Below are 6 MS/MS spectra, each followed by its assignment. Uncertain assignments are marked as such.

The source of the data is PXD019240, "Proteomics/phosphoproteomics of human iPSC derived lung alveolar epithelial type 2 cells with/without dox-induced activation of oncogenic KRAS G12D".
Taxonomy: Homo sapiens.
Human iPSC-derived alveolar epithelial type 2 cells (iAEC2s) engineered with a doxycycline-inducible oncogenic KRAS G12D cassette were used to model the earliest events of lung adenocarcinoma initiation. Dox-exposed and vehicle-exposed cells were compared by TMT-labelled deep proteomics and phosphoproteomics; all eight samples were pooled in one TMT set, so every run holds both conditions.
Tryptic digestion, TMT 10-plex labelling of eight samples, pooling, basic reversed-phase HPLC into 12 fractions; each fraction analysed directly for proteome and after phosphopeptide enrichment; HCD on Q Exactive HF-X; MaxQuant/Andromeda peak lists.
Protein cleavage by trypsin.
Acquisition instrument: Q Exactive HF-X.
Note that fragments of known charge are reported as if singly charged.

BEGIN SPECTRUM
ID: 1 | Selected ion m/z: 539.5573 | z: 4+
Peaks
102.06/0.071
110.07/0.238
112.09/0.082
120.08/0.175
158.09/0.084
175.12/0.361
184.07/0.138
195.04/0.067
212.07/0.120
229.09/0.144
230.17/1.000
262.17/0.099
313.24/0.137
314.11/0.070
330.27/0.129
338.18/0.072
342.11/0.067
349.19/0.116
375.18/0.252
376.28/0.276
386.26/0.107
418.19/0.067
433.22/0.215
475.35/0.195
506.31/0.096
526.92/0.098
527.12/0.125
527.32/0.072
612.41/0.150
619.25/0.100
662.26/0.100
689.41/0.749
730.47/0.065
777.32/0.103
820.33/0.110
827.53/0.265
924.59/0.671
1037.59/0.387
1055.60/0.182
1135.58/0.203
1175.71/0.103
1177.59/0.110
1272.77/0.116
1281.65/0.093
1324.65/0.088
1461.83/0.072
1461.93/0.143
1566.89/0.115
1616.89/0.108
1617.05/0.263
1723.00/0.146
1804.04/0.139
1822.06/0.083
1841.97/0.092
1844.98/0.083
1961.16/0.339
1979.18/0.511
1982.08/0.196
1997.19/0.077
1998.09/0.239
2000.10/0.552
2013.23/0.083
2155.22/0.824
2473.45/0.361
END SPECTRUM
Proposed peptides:
#1 (+229.16)-TVEK(+229.16)GNK(+229.16)YDGSNR [low]
Observed mass: 2154.200 Da
Assigned peaks: immonium E = 102.06; immonium R-NH3 = 112.09; y1-NH3 = 158.09; y1 = 175.12; cleaved tag = 230.17; y4 = 433.22; b9 = 1723.00; precursor = 2155.22

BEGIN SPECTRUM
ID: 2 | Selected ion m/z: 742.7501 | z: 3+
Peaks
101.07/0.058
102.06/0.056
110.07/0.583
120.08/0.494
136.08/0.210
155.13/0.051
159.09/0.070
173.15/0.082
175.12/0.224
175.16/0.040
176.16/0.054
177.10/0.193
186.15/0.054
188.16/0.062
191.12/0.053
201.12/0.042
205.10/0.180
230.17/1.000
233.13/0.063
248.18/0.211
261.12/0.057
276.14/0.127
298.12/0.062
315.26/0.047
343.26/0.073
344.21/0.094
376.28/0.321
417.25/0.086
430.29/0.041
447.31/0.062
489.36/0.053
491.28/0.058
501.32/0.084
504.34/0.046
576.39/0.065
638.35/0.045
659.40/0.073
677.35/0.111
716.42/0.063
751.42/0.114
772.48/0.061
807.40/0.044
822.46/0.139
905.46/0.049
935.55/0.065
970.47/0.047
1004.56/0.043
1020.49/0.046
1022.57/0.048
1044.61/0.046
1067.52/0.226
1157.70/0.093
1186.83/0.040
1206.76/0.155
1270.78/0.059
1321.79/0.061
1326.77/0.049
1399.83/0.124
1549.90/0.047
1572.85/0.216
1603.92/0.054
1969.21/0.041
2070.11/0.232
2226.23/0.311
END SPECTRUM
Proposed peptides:
#1 (+229.16)-NFADIDDSWK(+229.16)SIK(+229.16) [very high]
Chemical formula: C93[13C]12H163N20[15N]3O29
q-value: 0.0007
Observed mass: 2225.228 Da
Assigned peaks: immonium F = 120.08; immonium W = 159.09; cleaved tag = 230.17; b1 = 344.21; y1 = 376.28; y2 = 489.36; b2 = 491.28; y3 = 576.39; b4 = 677.35; b6 = 905.46; b7 = 1020.49; y6 = 1206.76; y7 = 1321.79; y9 = 1549.90; precursor = 2226.23

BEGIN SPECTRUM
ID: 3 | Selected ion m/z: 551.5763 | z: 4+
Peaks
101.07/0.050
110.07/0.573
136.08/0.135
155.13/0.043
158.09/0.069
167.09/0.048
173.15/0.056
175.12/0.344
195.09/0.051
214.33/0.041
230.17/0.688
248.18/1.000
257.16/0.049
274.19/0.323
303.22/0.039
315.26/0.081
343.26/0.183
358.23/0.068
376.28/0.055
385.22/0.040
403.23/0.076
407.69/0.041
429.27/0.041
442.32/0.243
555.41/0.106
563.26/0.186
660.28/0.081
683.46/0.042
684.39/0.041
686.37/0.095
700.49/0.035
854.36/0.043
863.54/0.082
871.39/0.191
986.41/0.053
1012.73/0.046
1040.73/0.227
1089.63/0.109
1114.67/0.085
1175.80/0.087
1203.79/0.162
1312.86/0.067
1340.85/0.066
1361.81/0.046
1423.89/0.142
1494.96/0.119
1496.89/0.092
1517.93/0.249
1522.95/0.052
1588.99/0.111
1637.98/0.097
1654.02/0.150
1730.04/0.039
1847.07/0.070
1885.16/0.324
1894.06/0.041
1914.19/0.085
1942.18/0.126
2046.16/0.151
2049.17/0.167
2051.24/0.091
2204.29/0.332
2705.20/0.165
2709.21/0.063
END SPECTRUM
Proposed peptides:
#1 (+229.16)-QAAADAK(+229.16)PESLMK(+229.16)R [high]
Chemical formula: C87[13C]12H170N23[15N]3O27S
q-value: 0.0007
Observed mass: 2202.276 Da
Assigned peaks: immonium Q = 101.07; y1-NH3 = 158.09; y1 = 175.12; cleaved tag = 230.17; b1 = 358.23; b2 = 429.27; b5 = 686.37; y5 = 863.54; y7 = 1089.63; b7 = 1114.67; y9 = 1517.93

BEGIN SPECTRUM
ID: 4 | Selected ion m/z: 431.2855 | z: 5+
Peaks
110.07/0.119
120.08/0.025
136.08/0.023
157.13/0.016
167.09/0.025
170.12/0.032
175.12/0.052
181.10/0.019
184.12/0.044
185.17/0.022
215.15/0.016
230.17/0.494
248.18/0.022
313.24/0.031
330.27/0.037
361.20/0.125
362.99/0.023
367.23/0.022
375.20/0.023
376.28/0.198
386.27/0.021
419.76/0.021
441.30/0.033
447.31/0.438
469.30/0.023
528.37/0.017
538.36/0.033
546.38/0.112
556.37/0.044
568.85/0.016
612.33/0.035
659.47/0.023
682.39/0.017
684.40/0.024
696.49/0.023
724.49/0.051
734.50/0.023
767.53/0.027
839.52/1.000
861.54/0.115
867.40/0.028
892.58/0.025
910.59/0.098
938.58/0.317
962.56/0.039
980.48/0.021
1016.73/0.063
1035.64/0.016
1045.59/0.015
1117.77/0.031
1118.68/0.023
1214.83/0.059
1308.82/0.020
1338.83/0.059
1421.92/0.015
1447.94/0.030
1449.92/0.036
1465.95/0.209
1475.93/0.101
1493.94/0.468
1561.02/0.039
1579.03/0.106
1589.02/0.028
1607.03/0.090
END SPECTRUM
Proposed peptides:
#1 (+229.16)-HK(+229.16)DVPTK(+229.16)LVAK(+229.16) [very high]
Chemical formula: C88[13C]16H178N20[15N]4O23
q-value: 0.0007
Observed mass: 2151.391 Da
Assigned peaks: immonium H = 110.07; b1^2 = 184.12; cleaved tag = 230.17; b1 = 367.23; y1 = 376.28; y2 = 447.31; y3-H2O = 528.37; int(PTK(+229.16)-H2O) = 538.36; y3 = 546.38; int(PTK(+229.16)) = 556.37; b6^2 = 568.85; y4 = 659.47; a2 = 696.49; b2 = 724.49; b3 = 839.52; a4 = 910.59; b4 = 938.58; y5 = 1016.73; b5 = 1035.64; y6 = 1117.77; b6-H2O = 1118.68; y7 = 1214.83; a7 = 1465.95; b7-H2O = 1475.93; b7 = 1493.94; a8 = 1579.03; b8-H2O = 1589.02; b8 = 1607.03

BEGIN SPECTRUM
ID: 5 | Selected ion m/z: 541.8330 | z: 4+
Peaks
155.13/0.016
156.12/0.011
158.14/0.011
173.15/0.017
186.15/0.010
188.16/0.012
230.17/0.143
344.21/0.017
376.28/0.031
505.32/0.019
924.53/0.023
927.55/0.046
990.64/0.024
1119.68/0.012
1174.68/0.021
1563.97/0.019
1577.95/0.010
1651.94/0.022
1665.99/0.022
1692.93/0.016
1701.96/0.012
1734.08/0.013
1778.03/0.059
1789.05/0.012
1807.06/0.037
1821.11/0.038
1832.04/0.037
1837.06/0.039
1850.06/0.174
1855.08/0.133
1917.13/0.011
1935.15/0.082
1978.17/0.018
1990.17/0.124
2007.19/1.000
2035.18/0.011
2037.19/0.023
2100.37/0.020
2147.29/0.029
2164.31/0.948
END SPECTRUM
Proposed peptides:
#1 (+229.16)-NSGLSK(+229.16)EQK(+229.16)EK(+229.16) [high]
Chemical formula: C83[13C]16H170N20[15N]4O28
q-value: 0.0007
Observed mass: 2163.303 Da
Assigned peaks: cleaved tag = 230.17; b1 = 344.21; y1 = 376.28; y2 = 505.32; y4 = 990.64; y5 = 1119.68; b7 = 1174.68; y7 = 1563.97; y9 = 1734.08; b10 = 1789.05; y10 = 1821.11; precursor = 2164.31

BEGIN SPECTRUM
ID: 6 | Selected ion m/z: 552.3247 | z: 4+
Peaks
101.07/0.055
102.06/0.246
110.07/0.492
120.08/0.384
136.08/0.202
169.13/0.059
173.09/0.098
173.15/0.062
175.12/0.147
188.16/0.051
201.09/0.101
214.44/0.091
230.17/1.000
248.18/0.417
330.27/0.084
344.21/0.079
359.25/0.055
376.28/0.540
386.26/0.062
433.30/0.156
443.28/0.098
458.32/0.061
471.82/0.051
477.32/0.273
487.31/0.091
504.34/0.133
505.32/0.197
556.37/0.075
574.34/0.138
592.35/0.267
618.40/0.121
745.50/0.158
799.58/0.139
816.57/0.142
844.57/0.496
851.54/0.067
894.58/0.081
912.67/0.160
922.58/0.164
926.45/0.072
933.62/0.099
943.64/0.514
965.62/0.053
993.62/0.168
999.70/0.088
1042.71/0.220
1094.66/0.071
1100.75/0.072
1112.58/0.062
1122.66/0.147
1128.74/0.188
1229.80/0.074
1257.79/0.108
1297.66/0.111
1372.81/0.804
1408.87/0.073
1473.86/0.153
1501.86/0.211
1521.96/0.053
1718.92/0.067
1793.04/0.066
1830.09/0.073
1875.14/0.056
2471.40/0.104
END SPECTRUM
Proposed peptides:
#1 (+229.16)-VLK(+229.16)ISEEDELDTK(+229.16) [very high]
Chemical formula: C89[13C]12H171N18[15N]3O32
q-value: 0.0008
Observed mass: 2205.270 Da
Assigned peaks: immonium E = 102.06; cleaved tag = 230.17; y4-H2O^2 = 344.21; y1-NH3 = 359.25; y1 = 376.28; y2 = 477.32; b6-NH3^2 = 556.37; y3-H2O = 574.34; y3 = 592.35; b3 = 799.58; b4 = 912.67; b5 = 999.70; a6 = 1100.75; b6 = 1128.74; a7 = 1229.80; b7 = 1257.79; b8 = 1372.81; a9 = 1473.86; b9 = 1501.86